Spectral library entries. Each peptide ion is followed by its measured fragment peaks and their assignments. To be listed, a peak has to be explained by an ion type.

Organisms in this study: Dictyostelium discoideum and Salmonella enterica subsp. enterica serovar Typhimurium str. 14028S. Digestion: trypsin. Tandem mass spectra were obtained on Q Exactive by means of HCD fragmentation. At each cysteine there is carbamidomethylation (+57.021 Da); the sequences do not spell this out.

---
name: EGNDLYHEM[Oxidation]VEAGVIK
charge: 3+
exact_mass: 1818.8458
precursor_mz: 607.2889
Mz: [102.055, 110.071, 129.102, 130.086, 136.075, 147.112, 169.060, 172.071, 201.123, 202.082, 228.133, 229.117, 230.077, 260.196, 283.102, 301.129, 398.129, 416.285, 430.170, 487.322, 532.790, 564.788, 614.318, 616.363, 637.306, 646.318, 715.424, 760.368, 991.501]
rel_int: [30, 35, 100, 35, 64, 72, 51, 8, 15, 20, 10, 10, 13, 51, 70, 36, 79, 15, 15, 34, 28, 75, 25, 39, 19, 65, 17, 18, 25]
ann: ["a1", "H immonium", "y1-H2O", "y1-NH3", "Y immonium", "y1", "b2-H2O", "int GN", "int DL-CO", "int ND-CO", "int AGV", "int DL", "int ND", "y2", "b3-H2O", "int YH", "b4-H2O", "y4", "int YHE", "y5", "y10-CH4SO++", "y10++", "y11-CH4SO++", "y6", "y11-H2O++", "y11++", "y7", "y13++", "y9"]
How sure: secure

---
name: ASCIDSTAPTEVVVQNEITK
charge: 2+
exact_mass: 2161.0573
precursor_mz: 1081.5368
Mz: [133.042, 246.126, 248.069, 248.159, 274.121, 301.095, 319.105, 328.149, 361.153, 361.242, 389.147, 404.192, 427.215, 432.188, 471.216, 476.178, 490.283, 526.288, 529.202, 547.215, 604.327, 625.355, 634.244, 714.374, 715.361, 717.280, 732.383, 788.321, 806.327, 831.453, 930.520, 1029.590, 1158.630, 1259.679, 1338.718, 1339.707, 1356.729, 1427.769, 1528.806, 1615.846, 1730.869]
rel_int: [20, 9, 9, 10, 7, 35, 27, 4, 5, 4, 21, 6, 8, 8, 3, 16, 4, 9, 4, 15, 17, 7, 3, 4, 8, 6, 20, 10, 6, 25, 17, 11, 4, 5, 5, 7, 100, 25, 9, 6, 8]
ann: ["C(cam) immonium", "int CI-CO", "int SC", "y2", "int CI", "b3-H2O", "b3", "int PTE", "int SCI", "y3", "int CID", "a4", "int PTEV", "b4", "int VQNE", "int SCID", "y4", "int PTEVV", "b5-H2O", "b5", "y5", "int PTEVVV", "b6", "y6-H2O", "y6-NH3", "b7-H2O", "y6", "b8-H2O", "b8", "y7", "y8", "y9", "y10", "y11", "y12-H2O", "y12-NH3", "y12", "y13", "y14", "y15", "y16"]
How sure: secure

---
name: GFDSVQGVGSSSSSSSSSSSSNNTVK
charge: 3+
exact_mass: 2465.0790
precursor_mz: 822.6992
Mz: [129.103, 130.086, 147.076, 147.113, 157.060, 175.072, 177.102, 187.108, 203.066, 205.097, 246.181, 320.124, 347.228, 389.144, 407.156, 461.267, 488.213, 575.312, 645.317, 662.345, 691.307, 749.379, 790.365, 836.412, 923.441, 1010.480]
rel_int: [11, 9, 16, 34, 16, 16, 31, 7, 8, 15, 13, 36, 25, 33, 28, 15, 40, 14, 9, 50, 14, 73, 47, 100, 91, 61]
ann: ["y1-H2O", "y1-NH3", "int SS-CO", "y1", "int SS-H2O", "int SS", "a2", "int SV", "int DS", "b2", "y2", "b3", "y3", "b4-H2O", "b4", "y4", "b5-H2O", "y5", "y6-NH3", "y6", "b7", "y7", "b8", "y8", "y9", "y10"]
How sure: secure

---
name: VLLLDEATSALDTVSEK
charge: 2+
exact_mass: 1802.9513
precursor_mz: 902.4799
Mz: [129.102, 147.112, 185.164, 199.179, 213.159, 227.176, 229.117, 326.243, 363.186, 563.302, 678.324, 791.410, 862.440, 949.474, 1050.514, 1121.570, 1365.633, 1478.712]
rel_int: [10, 12, 33, 10, 100, 9, 6, 52, 26, 11, 10, 9, 9, 36, 34, 35, 46, 7]
ann: ["y1-H2O", "y1", "a2", "int LL-CO", "b2", "int LL", "int LD", "b3", "y3", "y5", "y6", "y7", "y8", "y9", "y10", "y11", "y13", "y14"]
How sure: secure

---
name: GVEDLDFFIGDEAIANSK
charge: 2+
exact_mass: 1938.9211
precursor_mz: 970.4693
Mz: [102.054, 120.081, 129.102, 130.086, 147.112, 157.096, 185.128, 227.066, 229.117, 234.144, 245.075, 286.138, 295.143, 331.161, 344.144, 348.187, 373.130, 401.165, 402.199, 415.181, 419.224, 473.184, 486.256, 514.247, 532.304, 603.342, 611.267, 629.270, 732.390, 758.319, 776.336, 847.408, 886.415, 887.401, 904.432, 923.399, 1000.487, 1017.515, 1147.560, 1164.589, 1311.636, 1426.659]
rel_int: [8, 23, 43, 4, 11, 31, 4, 3, 11, 25, 17, 14, 4, 5, 12, 29, 9, 28, 5, 5, 68, 4, 10, 15, 12, 25, 6, 5, 36, 3, 12, 28, 4, 6, 100, 5, 6, 49, 4, 32, 15, 16]
ann: ["E immonium", "F immonium", "a2", "y1-NH3", "y1", "b2", "int AI", "int ED-H2O", "int VE", "y2", "int ED", "b3", "int FF", "y3-NH3", "int VED", "y3", "int GDEA", "b4", "y4-NH3", "int IGDE", "y4", "int EDLD", "a5", "b5", "y5", "y6", "b6-H2O", "b6", "y7", "b7-H2O", "b7", "y8", "y9-H2O", "y9-NH3", "y9", "b8", "y10-NH3", "y10", "y11-NH3", "y11", "y12", "y13"]
How sure: secure